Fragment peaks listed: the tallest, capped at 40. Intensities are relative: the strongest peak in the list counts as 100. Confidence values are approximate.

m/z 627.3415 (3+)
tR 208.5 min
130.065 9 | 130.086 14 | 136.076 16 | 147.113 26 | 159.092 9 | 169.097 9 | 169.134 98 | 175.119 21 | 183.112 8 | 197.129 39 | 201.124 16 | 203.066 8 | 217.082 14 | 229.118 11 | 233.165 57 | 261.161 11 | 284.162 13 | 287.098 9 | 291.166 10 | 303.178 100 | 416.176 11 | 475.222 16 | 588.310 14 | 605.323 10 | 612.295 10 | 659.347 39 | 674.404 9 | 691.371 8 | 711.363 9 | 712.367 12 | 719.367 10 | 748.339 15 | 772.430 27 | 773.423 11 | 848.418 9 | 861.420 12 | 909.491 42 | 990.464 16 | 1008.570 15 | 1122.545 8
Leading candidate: LFPVSEAQVHLALGDQR
Assignment confidence: very strong
Modifications: none; Chemical formula: C84H134N24O25; Monoisotopic mass: 1878.9952 Da; Precursor mass error: +4.0 ppm; Intensity explained: 65%; Backbone bonds with an ion: 9 of 16; Protein match: Intercellular adhesion molecule 1 (ICAM1, P05362); Species: Homo sapiens; Residues whose order the peaks leave open: L1-F2, P3-V4, S5-V9, G14-D15
Annotation: 169.134 -> PV-CO internal; 175.119 -> y1; 197.129 -> PV internal; 217.082 -> SE internal; 233.165 -> a2; 261.161 -> b2; 284.162 -> PVS internal; 303.178 -> y2; 416.176 -> SEAQ internal; 475.222 -> y4; 588.310 -> y5; 612.295 -> PVSEAQ internal; 659.347 -> y6; 712.367 -> y13++; 772.430 -> y7; 909.491 -> y8

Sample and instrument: The sample material stems from Homo sapiens. Sample details: material: cell line; strain: CAOV3. Frag. method: HCD.